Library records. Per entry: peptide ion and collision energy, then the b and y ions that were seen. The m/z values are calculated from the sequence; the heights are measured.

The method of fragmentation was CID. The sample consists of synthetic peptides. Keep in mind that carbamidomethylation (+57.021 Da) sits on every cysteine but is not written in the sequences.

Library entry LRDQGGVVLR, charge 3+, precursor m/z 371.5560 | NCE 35
135.600	10	b2^2+
175.119	150	y1
194.139	180	y3^2+
243.674	140	y4^2+
257.143	130	b4^2+
270.192	40	b2
272.184	90	y5^2+
285.653	60	b5^2+
288.203	310	y2
300.695	60	y6^2+
314.164	190	b6^2+
363.698	470	b7^2+
385.219	80	b3
387.271	999	y3
413.233	210	b8^2+
422.238	50	y8^2+
469.775	70	b9^2+
486.340	180	y4
500.288	90	y9^2+
513.278	90	b4
543.361	60	y5
570.299	60	b5
600.383	40	y6
627.321	110	b6
726.389	100	b7

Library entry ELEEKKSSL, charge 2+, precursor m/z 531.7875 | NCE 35
219.134	97	y2
243.134	193	b2
306.166	32	y3
346.203	97	y6^2+
372.177	97	b3
410.724	193	y7^2+
422.724	161	b7^2+
434.261	226	y4
466.240	999	b8^2+
467.266	677	y8^2+
501.219	129	b4
562.356	483	y5
691.398	354	y6
757.409	97	b6
820.441	354	y7
844.441	97	b7
933.525	161	y8

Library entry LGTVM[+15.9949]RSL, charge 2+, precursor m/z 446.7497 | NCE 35
171.113	111	b2
219.134	222	y2
272.160	222	b3
361.697	666	y6^2+
371.229	555	b4
375.235	333	y3
381.202	777	b7^2+
390.208	444	y7^2+
522.270	999	y4
621.339	444	y5
674.365	222	b6
722.387	333	y6
761.397	222	b7
779.408	333	y7

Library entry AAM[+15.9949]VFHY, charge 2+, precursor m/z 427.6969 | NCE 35
143.081	110	b2
182.081	70	y1
290.117	280	b3
319.140	120	y2
337.160	60	b6^2+
356.660	999	y5^2+
389.185	120	b4
392.178	220	y6^2+
466.208	360	y3
536.254	50	b5
565.277	689	y4
673.313	100	b6
712.312	599	y5
783.349	30	y6

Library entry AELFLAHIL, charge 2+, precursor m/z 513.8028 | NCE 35
201.087	569	b2
227.145	70	y4^2+
245.186	140	y2
314.171	500	b3
357.221	10	y6^2+
382.245	509	y3
391.713	210	b7^2+
413.763	420	y7^2+
448.255	659	b8^2+
453.282	709	y4
461.239	310	b4
478.284	110	y8^2+
566.366	749	y5
574.324	350	b5
645.361	300	b6
713.434	999	y6
782.420	380	b7
826.519	959	y7
895.504	490	b8

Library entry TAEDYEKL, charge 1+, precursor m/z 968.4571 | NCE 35
302.135	30	b3
389.239	140	y3
417.162	180	b4
552.303	490	y4
580.225	340	b5
667.330	549	y5
709.268	999	b6
796.372	260	y6
837.362	290	b7
867.409	40	y7

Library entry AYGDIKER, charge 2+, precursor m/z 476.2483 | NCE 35
175.119	70	y1
235.108	200	b2
273.174	180	y4^2+
292.129	50	b3
304.162	100	y2
330.687	50	y5^2+
359.198	779	y6^2+
407.156	170	b4
432.257	290	y3
440.730	649	y7^2+
520.240	50	b5
545.341	380	y4
648.335	10	b6
660.367	100	y5
717.389	999	y6
777.378	60	b7
880.452	20	y7

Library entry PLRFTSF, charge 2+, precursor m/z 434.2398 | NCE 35
166.086	529	y1
211.144	120	b2
253.118	460	y2
257.660	30	b4^2+
308.184	150	b5^2+
329.171	80	y5^2+
351.700	480	b6^2+
354.166	70	y3
367.245	260	b3
385.713	50	y6^2+
501.234	50	y4
514.314	140	b4
615.361	739	b5
657.336	669	y5
702.393	999	b6
770.420	310	y6